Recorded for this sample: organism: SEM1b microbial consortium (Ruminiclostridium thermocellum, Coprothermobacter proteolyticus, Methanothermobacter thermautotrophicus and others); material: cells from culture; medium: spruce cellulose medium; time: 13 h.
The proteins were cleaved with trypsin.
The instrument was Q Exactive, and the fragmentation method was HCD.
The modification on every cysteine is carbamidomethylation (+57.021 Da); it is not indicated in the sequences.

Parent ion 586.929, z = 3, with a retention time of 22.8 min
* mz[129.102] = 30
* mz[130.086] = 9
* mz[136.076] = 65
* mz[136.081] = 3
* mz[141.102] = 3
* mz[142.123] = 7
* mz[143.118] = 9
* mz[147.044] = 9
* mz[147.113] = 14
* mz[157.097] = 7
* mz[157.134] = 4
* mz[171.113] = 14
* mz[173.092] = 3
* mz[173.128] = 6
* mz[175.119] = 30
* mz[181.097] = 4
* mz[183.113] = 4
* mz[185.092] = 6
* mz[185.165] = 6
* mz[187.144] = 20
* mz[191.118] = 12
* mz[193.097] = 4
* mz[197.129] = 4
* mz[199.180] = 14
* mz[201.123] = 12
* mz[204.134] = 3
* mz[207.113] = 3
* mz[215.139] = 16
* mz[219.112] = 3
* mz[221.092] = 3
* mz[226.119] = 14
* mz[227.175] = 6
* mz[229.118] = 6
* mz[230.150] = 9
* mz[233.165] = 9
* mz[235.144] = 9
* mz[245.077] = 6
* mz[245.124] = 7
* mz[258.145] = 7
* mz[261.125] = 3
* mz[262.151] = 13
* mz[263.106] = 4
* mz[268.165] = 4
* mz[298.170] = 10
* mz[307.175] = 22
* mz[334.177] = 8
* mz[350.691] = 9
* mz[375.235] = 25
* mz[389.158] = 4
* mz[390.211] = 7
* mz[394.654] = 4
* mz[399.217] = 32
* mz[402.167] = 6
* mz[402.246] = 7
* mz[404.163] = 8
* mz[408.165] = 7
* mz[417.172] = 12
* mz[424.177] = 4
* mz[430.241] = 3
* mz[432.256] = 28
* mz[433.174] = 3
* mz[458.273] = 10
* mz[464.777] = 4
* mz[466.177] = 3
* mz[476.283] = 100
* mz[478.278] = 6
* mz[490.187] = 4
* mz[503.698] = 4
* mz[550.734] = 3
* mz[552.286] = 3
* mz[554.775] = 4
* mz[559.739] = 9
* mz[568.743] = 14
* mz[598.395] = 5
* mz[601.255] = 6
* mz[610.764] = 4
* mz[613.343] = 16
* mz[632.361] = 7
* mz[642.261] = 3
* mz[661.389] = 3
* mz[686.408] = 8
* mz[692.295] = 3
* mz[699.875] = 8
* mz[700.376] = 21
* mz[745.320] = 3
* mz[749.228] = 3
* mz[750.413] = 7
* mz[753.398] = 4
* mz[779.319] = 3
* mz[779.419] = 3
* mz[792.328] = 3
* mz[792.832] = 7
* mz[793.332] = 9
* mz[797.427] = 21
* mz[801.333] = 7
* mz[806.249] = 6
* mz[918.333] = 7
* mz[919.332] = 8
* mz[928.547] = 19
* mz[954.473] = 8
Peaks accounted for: 136.076 -> Imm-Y, 143.118 -> int(IG-CO), 157.097 -> int(PS-CO), 171.113 -> int(IG), 173.128 -> int(LS-CO), 175.119 -> y1, 183.113 -> int(LS-H2O), 185.092 -> int(PS), 187.144 -> a2, 197.129 -> b2-H2O, 201.123 -> int(LS), 215.139 -> b2, 245.124 -> y2-NH3, 261.125 -> int(M(+15.99)I), 262.151 -> y2, 298.170 -> y5-H2O(2+), 307.175 -> y5(2+), 350.691 -> y6(2+), 375.235 -> y3, 390.211 -> y7-H2O(2+), 399.217 -> y7(2+), 458.273 -> y4-H2O, 476.283 -> y4, 613.343 -> y5, 700.376 -> y6, 779.419 -> y7-H2O, 792.832 -> b14(2+), 793.332 -> b14(2+) iso1, 797.427 -> y7
First choice: ITYVM(+15.99)IGDPSHTLSR with an iron(III) ion in place of three protons (+52.911 Da); the site is not settled
Probability: 90%
Protein: Alkyl hydroperoxide reductase C (Cthe_1965, A3DGV4)
Species: Acetivibrio thermocellus